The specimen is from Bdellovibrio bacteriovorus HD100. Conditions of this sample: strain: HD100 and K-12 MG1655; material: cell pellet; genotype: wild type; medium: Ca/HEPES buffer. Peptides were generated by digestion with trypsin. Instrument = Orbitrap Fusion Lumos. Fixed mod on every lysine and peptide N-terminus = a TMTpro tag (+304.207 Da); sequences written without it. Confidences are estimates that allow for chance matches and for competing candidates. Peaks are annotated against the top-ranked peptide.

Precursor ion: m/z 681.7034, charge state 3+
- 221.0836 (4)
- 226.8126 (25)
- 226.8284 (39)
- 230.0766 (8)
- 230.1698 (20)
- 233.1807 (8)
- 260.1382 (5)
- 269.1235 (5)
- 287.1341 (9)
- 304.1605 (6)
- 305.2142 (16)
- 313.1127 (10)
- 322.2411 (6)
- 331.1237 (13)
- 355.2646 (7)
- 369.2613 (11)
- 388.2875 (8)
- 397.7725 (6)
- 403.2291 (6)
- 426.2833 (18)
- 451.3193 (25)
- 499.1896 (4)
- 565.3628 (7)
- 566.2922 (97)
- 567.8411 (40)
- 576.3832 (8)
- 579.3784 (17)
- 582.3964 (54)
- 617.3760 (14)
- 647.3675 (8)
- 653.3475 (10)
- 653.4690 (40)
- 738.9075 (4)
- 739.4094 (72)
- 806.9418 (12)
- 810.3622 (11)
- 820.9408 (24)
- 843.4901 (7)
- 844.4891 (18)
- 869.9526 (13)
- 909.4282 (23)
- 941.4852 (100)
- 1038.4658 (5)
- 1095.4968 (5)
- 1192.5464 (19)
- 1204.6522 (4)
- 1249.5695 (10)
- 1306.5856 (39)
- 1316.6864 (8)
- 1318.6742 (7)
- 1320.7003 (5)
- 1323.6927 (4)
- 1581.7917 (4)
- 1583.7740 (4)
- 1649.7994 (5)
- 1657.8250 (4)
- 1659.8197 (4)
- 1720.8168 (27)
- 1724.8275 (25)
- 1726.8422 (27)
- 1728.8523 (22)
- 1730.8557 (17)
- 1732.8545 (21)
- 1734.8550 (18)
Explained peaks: 304.1605: y2 +ER, 403.2291: y3 +V, 566.2922: y4 +Y, 810.3622: y6 +ED, 909.4282: y7 +V, 1038.4658: y8 +E, 1095.4968: y9 +G, 1192.5464: y10 +P, 1249.5695: y11 +G, 1306.5856: y12 +G, 369.2613: b1²⁺ +K, 397.7725: b2²⁺ +G, 426.2833: b3²⁺ +G, 567.8411: b6²⁺ +PGE, 617.3760: b7²⁺ +V, 739.4094: b9²⁺ +ED, 820.9408: b10²⁺ +Y, 287.1341: y2-NH3, 269.1235: internal-GGPG, 305.2142: cleaved tag
Best hit: KGGPGEVEDYVER - secure, 99%
Mods: only the fixed ones
Elemental formula: C77[13C]14H145N19[15N]4O29
Precursor error: -2.2 ppm
Explained intensity: 39%
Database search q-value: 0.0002
Source protein: Motility protein B (motB, Q6URI0)
Protein positions: 89-101
Residues whose order the peaks leave open: E8-D9, E12-R13